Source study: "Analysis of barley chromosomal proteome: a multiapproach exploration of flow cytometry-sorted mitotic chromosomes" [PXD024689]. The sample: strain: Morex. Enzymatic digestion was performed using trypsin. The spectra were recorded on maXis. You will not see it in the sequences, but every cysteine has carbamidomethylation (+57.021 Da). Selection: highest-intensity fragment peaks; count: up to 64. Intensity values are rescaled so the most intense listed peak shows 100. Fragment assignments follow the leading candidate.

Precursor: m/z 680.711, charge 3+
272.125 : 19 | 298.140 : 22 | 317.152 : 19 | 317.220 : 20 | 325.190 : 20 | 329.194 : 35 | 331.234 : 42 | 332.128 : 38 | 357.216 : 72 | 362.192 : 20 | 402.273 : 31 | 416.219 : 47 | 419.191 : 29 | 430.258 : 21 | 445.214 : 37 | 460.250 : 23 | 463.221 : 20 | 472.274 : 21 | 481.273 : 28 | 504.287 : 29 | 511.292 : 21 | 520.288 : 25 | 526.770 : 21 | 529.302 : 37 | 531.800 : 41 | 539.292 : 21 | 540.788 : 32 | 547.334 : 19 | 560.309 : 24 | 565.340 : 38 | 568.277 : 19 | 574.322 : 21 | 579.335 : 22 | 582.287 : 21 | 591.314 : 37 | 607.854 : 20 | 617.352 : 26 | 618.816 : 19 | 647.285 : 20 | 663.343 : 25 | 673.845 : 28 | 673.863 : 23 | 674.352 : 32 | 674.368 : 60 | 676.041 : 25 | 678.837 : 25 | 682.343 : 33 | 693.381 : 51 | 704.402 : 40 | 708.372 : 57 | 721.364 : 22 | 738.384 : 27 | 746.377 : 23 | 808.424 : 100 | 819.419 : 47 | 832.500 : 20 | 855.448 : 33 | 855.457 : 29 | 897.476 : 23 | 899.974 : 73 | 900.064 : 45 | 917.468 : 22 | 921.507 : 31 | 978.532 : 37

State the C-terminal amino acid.
K = lysine.

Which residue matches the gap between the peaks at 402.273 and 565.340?
For a gap of 163.067, the match is tyrosine (Y), with residue mass 163.063.

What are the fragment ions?
331.234 -> y3, 357.216 -> b3, 402.273 -> y4, 416.219 -> internal-KETG, 463.221 -> internal-DFSL, 472.274 -> b8-H2O²⁺, 481.273 -> b8²⁺, 504.287 -> b4, 531.800 -> b9²⁺, 560.309 -> b10²⁺, 565.340 -> y5, 591.314 -> b5, 607.854 -> b11-H2O²⁺, 674.368 -> b12²⁺, 693.381 -> y6, 704.402 -> b6, 738.384 -> b13²⁺, 808.424 -> y7, 832.500 -> b7, 855.448 -> b15²⁺, 899.974 -> y16²⁺, 921.507 -> y8, 978.532 -> y9

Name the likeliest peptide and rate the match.
LKDFSLKETGLDQYAIAK 0.99

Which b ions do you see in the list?
b3, b4, b5, b6, b7, b8, b9, b10, b12, b13 and b15.

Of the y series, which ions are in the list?
y3, y4, y5, y6, y7, y8, y9 and y16.

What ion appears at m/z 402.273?
The m/z 402.273 peak is y4, meaning the last 4 residues (AIAK), charge 1+.